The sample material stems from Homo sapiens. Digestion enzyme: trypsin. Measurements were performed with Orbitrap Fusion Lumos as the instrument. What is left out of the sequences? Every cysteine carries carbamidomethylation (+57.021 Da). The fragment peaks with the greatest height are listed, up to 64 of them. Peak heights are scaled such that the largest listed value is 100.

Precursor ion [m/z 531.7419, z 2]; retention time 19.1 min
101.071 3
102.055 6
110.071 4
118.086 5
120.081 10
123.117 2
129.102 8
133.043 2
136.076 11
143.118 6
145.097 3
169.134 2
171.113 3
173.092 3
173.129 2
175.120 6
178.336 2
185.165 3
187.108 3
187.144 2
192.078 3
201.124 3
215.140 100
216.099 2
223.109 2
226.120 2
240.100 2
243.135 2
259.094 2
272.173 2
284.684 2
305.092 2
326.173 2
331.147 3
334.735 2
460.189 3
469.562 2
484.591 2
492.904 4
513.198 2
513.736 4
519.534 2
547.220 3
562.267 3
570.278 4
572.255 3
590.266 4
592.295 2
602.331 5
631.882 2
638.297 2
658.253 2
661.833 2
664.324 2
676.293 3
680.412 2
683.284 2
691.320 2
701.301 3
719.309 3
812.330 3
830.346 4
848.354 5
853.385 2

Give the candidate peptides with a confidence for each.
  ATSCGLEEPV (very high)

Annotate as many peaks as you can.
imm. E (102.055), y1 (118.086), imm. C(cam) (133.043), internal-GL-CO (143.118), a2 (145.097), internal-GL (171.113), b2 (173.092), y2 (215.140), internal-LE (243.135), internal-EE (259.094), internal-SCG (305.092), y3-H2O (326.173), internal-CGL (331.147), internal-CGLE (460.189), a6 (562.267), b6-H2O (572.255), b6 (590.266), b7-H2O (701.301), b7 (719.309), b8-H2O (830.346), b8 (848.354)

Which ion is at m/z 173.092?
The peak at m/z 173.092 comes from b2, that is, the first 2 residues (AT), charge 1+.

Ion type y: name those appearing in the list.
y1 and y2.